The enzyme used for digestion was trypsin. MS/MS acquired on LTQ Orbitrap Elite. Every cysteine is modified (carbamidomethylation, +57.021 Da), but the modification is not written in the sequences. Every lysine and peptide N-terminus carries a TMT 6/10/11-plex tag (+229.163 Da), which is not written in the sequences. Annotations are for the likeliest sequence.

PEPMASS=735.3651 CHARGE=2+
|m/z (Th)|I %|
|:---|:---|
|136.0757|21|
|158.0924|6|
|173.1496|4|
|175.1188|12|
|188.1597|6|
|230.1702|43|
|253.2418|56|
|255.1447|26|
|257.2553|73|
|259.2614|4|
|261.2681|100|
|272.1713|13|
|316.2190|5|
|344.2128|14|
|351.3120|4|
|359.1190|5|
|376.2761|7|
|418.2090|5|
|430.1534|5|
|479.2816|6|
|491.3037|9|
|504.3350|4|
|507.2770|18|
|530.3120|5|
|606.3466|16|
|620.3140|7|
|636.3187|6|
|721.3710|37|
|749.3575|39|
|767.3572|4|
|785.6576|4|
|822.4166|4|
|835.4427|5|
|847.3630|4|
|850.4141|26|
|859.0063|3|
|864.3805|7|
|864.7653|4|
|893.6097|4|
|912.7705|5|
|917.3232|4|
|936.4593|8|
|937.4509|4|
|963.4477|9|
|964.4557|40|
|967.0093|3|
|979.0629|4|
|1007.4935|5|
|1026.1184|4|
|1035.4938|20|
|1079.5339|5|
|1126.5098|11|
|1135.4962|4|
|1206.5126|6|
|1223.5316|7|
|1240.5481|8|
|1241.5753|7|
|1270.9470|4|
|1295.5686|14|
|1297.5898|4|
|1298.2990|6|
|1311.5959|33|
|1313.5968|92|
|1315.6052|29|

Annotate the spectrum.
175.12 y1, 272.17 y2, 620.31 y5, 749.36 y6, 864.38 y7, 963.45 y8, 1126.51 y9, 344.21 b1, 507.28 b2, 606.35 b3, 721.37 b4, 850.41 b5, 964.46 b6, 1035.49 b7, 158.09 y1-NH3, 255.14 y2-NH3, 418.21 y3-NH3, 847.36 y7-NH3, 316.22 a1, 479.28 a2, 822.42 a5, 936.46 a6, 1007.49 a7, 359.12 int DEN, 430.15 int DENA, 136.08 imm Y, 230.17 whole tag

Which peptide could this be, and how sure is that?
NYVDENAYPR (very high)

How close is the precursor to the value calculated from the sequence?
The m/z should be 735.3648 in theory, so the error is +0.5 ppm.

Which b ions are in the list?
b1, b2, b3, b4, b5, b6 and b7.

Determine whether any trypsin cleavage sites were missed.
No, none.